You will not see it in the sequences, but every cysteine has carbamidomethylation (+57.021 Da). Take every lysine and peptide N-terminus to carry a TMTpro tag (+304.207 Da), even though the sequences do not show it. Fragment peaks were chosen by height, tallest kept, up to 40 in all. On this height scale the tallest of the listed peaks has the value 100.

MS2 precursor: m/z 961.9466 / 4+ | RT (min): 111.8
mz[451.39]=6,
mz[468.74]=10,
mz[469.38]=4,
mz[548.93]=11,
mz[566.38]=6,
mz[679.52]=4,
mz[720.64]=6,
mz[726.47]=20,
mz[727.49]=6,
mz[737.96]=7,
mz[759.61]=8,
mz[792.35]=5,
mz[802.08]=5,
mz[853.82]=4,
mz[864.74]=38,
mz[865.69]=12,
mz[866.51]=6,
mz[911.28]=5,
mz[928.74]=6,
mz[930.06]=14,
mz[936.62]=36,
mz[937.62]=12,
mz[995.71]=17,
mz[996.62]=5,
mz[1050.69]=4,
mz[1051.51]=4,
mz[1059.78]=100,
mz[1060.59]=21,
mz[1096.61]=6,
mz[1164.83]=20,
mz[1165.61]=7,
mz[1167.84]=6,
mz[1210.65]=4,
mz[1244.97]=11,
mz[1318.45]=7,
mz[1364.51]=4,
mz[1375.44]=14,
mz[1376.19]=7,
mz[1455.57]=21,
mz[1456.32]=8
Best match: ADDICDHTLEQQQMQPLCFNCPICDK
Assignment confidence: 0.99
PTMs: only the fixed ones; Precursor mass error: -1.8 ppm; Intensity explained: 79%; Cleavages seen: 13 of 25; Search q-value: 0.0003; Source protein: Calcium-binding and coiled-coil domain-containing protein 2 (CALCOCO2, Q13137); Position in protein: 402-427; Observed mass: 3843.757 Da; Order taken from the database: A1-E10, P16-L17, P22-I23
Labelled peaks: 451.39 is y1 | 566.38 is y2 | 726.47 is y3 | 936.62 is y5 | 468.74 is y5(2+) | 1096.61 is y6 | 548.93 is y6(2+) | 1210.65 is y7 | 679.52 is y8(2+) | 759.61 is y9(2+) | 864.74 is y11(2+) | 928.74 is y12(2+) | 737.96 is b10(2+) | 802.08 is b11(2+) | 930.06 is b13(2+) | 995.71 is b14(2+) | 1059.78 is b15(2+) | 1164.83 is b17(2+) | 1244.97 is b18(2+) | 1318.45 is b19(2+) | 1375.44 is b20(2+) | 1455.57 is b21(2+) | 1050.69 is b15-H2O(2+) | 727.49 is y3 iso1 | 937.62 is y5 iso1

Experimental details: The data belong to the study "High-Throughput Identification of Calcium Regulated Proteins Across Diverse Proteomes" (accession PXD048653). The sample was sourced from Homo sapiens. Sample details: strain: HEK293T; material: cell lysate, soluble fraction after heating; treatment: thermal gradient 42-62 °C (PISA); fraction: 2. Digestion was done with trypsin. Data were collected with CID fragmentation on Orbitrap Eclipse. Fragment masses are of low resolution, good to about 0.5 m/z.